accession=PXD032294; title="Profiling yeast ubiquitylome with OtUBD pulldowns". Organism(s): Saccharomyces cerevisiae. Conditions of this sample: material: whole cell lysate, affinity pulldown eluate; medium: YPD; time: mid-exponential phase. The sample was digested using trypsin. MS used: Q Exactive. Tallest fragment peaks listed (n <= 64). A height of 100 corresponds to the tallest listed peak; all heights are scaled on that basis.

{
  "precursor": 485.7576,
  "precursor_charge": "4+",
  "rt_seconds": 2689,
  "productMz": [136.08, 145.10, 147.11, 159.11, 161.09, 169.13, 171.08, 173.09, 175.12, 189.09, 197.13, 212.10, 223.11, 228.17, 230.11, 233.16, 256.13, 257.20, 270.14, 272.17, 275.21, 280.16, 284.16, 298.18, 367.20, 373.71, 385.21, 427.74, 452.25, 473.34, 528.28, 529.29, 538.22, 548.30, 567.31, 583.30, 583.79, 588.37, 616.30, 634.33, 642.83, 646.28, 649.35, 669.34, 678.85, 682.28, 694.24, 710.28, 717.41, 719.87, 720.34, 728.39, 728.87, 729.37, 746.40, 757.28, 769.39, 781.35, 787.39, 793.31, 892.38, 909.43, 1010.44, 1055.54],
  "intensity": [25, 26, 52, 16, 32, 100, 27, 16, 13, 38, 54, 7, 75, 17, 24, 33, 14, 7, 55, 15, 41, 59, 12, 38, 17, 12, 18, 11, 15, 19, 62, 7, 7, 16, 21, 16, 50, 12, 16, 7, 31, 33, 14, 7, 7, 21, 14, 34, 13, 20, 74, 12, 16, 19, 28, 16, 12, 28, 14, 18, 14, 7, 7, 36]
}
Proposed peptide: TSVPVTATQGSGHEDVVKK (confidence 0.99)
Calculated mass: 1939.0011 Da | Error: +0.1 ppm | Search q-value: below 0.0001 | Protein match: Uncharacterized protein YHR097C (YHR097C, P38809) | Residues: 328-346 | Measured neutral mass: 1939.001 Da | Order taken from the database: T1-S2, V3-P4, T6-A7, T8-Q9, G10-G12
Annotation: {"147.11": "y1", "275.21": "y2", "473.34": "y4", "588.37": "y5", "717.41": "y6", "427.74": "y7²⁺", "1055.54": "y10", "528.28": "y10²⁺", "642.83": "y12²⁺", "728.87": "y14²⁺", "189.09": "b2", "385.21": "b4", "257.20": "y2-H2O", "583.30": "y11-H2O²⁺", "583.79": "y11-NH3²⁺", "669.34": "y13-H2O²⁺", "719.87": "y14-H2O²⁺", "769.39": "y15-H2O²⁺", "171.08": "b2-H2O", "270.14": "b3-H2O", "367.20": "b4-H2O", "567.31": "b6-H2O", "161.09": "a2", "280.16": "int PVT-H2O", "284.16": "int SVP", "298.18": "int PVT", "729.37": "y14²⁺ 13C"}